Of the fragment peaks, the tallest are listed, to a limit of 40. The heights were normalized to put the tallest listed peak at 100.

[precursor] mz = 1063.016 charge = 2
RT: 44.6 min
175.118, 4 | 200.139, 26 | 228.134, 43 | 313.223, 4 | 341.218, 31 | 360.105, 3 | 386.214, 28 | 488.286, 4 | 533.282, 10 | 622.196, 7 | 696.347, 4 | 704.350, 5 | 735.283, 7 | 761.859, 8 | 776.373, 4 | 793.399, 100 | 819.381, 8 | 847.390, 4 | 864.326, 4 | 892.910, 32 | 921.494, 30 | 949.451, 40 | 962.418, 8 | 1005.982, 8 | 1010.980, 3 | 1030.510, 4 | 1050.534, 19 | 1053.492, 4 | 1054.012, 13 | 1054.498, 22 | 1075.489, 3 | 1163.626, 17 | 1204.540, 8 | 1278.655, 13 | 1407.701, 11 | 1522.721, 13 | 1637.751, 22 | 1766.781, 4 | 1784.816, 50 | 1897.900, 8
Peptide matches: {"NLIFDDEDLEKPYFPNR": 0.99}
Chemical formula: C97H141N23O31
Explained intensity: 95%
Bond coverage: 15 of 16
Stretches of unproven order: P15-N16
Peaks accounted for:
175.118, 4 = y1 | 200.139, 26 = a2 | 228.134, 43 = b2 | 313.223, 4 = a3 | 341.218, 31 = b3 | 360.105, 3 = int DDE | 386.214, 28 = y3 | 488.286, 4 = b4 | 533.282, 10 = y4 | 622.196, 7 = unassigned | 696.347, 4 = y5 | 704.350, 5 = y11(2+) | 735.283, 7 = unassigned | 761.859, 8 = y12(2+) | 776.373, 4 = y6-NH3 | 793.399, 100 = y6 | 819.381, 8 = y13(2+) | 847.390, 4 = b7 | 864.326, 4 = unassigned | 892.910, 32 = y14(2+) | 921.494, 30 = y7 | 949.451, 40 = y15(2+) | 962.418, 8 = b8 | 1005.982, 8 = y16(2+) | 1010.980, 3 = unassigned | 1030.510, 4 = unassigned | 1050.534, 19 = y8 | 1053.492, 4 = unassigned | 1054.012, 13 = parent-H2O(2+) | 1054.498, 22 = parent-NH3(2+) | 1075.489, 3 = b9 | 1163.626, 17 = y9 | 1204.540, 8 = b10 | 1278.655, 13 = y10 | 1407.701, 11 = y11 | 1522.721, 13 = y12 | 1637.751, 22 = y13 | 1766.781, 4 = y14-H2O | 1784.816, 50 = y14 | 1897.900, 8 = y15

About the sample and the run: Sample conditions: run type: standard. The method of fragmentation was HCD. Origin: chemical peptide synthesis.